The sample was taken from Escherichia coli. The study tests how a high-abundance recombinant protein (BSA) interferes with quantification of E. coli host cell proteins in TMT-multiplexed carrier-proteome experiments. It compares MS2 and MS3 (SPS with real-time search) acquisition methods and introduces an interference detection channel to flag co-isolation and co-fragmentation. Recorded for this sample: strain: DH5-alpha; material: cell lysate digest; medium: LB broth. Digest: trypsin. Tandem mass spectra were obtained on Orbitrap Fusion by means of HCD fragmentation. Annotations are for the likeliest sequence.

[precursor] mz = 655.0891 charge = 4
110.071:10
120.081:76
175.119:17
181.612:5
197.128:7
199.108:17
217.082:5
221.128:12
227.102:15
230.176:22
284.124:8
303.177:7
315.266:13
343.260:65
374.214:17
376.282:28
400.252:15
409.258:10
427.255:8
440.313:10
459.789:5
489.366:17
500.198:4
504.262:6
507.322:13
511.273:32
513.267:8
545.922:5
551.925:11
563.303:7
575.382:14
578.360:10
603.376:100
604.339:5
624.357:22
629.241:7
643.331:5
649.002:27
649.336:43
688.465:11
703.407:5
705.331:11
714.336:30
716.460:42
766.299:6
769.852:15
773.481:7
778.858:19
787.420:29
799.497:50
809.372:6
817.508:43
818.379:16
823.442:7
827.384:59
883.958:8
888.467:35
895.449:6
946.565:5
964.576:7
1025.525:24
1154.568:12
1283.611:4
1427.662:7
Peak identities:
  175.119 y1 +R
  303.177 y2 +Q
  374.214 y3 +A
  511.273 y4 +H
  624.357 y5 +L
  787.420 y6 +Y
  888.467 y7 +T
  1025.525 y8 +H
  513.267 y8++
  1154.568 y9 +E
  1283.611 y10 +E
  1427.662 y12 +GS
  714.336 y12++
  778.858 y13++ +E
  827.384 y14++ +P
  551.925 y14+++
  716.460 b4
  817.508 b5 +T
  964.576 b6 +F
  504.262 y8-H2O++
  705.331 y12-H2O++
  769.852 y13-H2O++
  818.379 y14-H2O++
  799.497 b5-H2O
  946.565 b6-H2O
  199.108 internal PE-CO
  217.082 internal SE
  227.102 internal PE
  284.124 internal PEG
  500.198 internal PEGSE
  629.241 internal PEGSEE
  110.071 Imm-H
  120.081 Imm-F
Candidate sequences:
  [+229.1629]-LPYITFPEGSEEHTYLHAQR (confidence 99%)
PTMs: a TMT 6/10/11-plex tag on the N-terminus; Mass error: +3.7 ppm; Matched intensity: 57%; Cleavages seen: 15 of 19; Taxon: Escherichia coli; Observed mass: 2616.327 Da; Stretches of unproven order: L1-I4, G9-S10